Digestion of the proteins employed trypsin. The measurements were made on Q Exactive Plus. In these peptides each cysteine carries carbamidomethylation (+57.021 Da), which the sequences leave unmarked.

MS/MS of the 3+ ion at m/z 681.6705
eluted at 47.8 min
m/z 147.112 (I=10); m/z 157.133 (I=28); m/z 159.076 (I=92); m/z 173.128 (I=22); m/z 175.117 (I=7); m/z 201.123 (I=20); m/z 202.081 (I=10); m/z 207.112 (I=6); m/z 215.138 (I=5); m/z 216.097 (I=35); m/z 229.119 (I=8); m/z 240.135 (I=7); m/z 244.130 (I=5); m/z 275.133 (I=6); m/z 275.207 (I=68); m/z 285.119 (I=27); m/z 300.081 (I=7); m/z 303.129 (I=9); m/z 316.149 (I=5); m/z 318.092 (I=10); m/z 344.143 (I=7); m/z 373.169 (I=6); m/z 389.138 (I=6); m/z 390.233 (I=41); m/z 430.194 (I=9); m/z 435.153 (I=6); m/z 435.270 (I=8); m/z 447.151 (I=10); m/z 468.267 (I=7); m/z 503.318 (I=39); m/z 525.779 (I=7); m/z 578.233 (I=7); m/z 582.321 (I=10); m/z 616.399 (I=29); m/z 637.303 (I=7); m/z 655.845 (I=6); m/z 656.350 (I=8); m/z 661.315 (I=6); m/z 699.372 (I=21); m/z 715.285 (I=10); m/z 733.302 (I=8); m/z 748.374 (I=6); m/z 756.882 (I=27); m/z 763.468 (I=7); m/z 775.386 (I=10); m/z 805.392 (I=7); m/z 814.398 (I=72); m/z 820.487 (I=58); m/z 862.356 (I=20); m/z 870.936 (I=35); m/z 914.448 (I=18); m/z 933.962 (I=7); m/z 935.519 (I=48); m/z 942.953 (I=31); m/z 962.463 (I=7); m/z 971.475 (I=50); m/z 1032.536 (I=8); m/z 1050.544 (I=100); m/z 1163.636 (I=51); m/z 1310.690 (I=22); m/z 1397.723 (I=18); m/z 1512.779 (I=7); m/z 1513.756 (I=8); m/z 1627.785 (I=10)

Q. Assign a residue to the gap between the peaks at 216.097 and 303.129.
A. The distance between the peaks is 87.032, which fits the residue mass of serine (S), 87.032.

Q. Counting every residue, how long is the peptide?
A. The peptide has 19 residues.

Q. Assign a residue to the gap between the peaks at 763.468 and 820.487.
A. The peaks are 57.019 apart, matching glycine (G) with residue mass 57.021.

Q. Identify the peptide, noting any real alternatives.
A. TGGSLDDSFLDDGFLLDKK (confidence 0.99)

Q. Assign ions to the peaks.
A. 1050.54 y9, 159.08 b2, 814.40 y14^2+, 275.21 y2, 820.49 y7, 1163.64 y10, 971.48 y18^2+, 935.52 y8, 390.23 y3, 503.32 y4, 870.94 y15^2+, 216.10 b3, 942.95 y17^2+, 616.40 y5, 285.12 b4-18, 756.88 y13^2+, 173.13 int SL-28, 1310.69 y11, 699.37 y12^2+, 201.12 int SL, 862.36 b9-18, 914.45 y16^2+, 1397.72 y12, 582.32 y10^2+, 1627.79 y14, 715.29 b8-18, 147.11 y1, 202.08 int GGS, 318.09 int DDS, 303.13 b4, 656.35 y11^2+ iso1, 1032.54 y9-18, 733.30 b8, 229.12 int LD, 1512.78 y13, 763.47 y6, 468.27 y8^2+, 805.39 y14-18^2+, 300.08 int DDS-18, 962.46 y18-18^2+, 525.78 y9^2+, 933.96 y17-18^2+, 344.14 int LDD, 748.37 y13-17^2+, 655.85 y11^2+, 275.13 a4, 435.15 int DDGF, 373.17 int GSLD, 316.15 int SLD, 244.13 int DK